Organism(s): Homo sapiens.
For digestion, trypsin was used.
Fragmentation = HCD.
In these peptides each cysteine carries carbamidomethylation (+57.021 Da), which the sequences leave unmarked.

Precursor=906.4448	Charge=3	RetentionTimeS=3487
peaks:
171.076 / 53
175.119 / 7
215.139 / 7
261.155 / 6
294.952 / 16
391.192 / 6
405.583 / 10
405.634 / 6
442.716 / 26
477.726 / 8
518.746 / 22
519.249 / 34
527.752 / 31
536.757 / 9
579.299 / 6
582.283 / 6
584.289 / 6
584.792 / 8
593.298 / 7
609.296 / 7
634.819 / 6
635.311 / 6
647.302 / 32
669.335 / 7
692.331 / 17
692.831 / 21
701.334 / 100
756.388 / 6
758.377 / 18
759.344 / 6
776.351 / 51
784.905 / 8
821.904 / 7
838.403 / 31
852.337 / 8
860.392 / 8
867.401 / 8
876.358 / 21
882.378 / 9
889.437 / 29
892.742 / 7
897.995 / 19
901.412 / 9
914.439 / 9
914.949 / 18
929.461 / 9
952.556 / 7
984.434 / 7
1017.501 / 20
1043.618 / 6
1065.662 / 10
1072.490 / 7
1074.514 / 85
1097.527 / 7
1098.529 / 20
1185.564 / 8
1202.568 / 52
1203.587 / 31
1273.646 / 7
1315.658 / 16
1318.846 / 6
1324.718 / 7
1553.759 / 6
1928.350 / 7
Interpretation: [Acetyl]-EITSHFQSTLTDIQGQIEQQSER (90%)
Mods: acetylation on the N-terminus
Formula: C114H181N33O44
Theoretical neutral mass: 2716.2940 Da
Error: +6.8 ppm
Protein's organism: Homo sapiens
Neutral mass: 2716.313 Da
Order taken from the database: I2-D12, S21-E22
Fragment assignments: 175.119 -> y1, 391.192 -> y3, 519.249 -> y4, 647.302 -> y5, 776.351 -> y6, 889.437 -> y7, 1017.501 -> y8, 1074.514 -> y9, 1202.568 -> y10, 1315.658 -> y11, 1273.646 -> y22^2+, 758.377 -> b13^2+, 914.949 -> b16^2+, 1185.564 -> y10-NH3, 867.401 -> b7-H2O, 477.726 -> b8-H2O^2+, 584.792 -> b10-H2O^2+, 635.311 -> b11-H2O^2+, 692.831 -> b12-H2O^2+, 215.139 -> int(IT)